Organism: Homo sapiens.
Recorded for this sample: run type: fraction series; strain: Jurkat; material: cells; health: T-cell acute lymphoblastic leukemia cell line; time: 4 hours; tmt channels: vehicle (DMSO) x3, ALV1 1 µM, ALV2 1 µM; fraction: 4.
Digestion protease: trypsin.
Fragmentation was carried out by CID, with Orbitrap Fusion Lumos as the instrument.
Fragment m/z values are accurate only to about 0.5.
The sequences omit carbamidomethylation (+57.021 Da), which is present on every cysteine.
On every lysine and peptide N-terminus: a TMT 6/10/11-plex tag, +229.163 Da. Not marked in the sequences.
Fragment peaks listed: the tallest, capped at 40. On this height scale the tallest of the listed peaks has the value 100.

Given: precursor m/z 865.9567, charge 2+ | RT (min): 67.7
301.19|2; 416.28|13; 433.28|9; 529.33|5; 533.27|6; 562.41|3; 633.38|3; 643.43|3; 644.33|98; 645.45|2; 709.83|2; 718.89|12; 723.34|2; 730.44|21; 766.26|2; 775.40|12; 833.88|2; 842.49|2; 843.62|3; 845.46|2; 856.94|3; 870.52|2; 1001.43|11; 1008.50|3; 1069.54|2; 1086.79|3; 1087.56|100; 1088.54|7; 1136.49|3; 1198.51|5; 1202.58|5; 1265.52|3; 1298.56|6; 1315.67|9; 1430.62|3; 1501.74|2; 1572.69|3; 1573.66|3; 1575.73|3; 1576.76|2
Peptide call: ADLDPEMPAEGK
Posterior probability: 0.99
Close rivals: none
Modified residues: only the fixed ones | Calculated mass: 1729.8962 Da | Error: +1.5 ppm | Matched intensity: 81% | Bond coverage: 9 of 11 | Source protein: Protein FAM83D (FAM83D, Q9H4H8) | Taxon: Homo sapiens
Fragment assignments: y2+ 433.28; y3+ 562.41; y4+ 633.38; y5+ 730.44; y8+ 1087.56; y9+ 1202.58; y10+ 1315.67; y11+ 1430.62; b1+ 301.19; b2+ 416.28; b3+ 529.33; b4+ 644.33; b6+ 870.52; b7+ 1001.43; b10+ 1298.56; y8-H2O+ 1069.54; b5-H2O+ 723.34; a6+ 842.49; prec-H2O++ 856.94; b4+ M+1 645.45; y8+ M+1 1088.54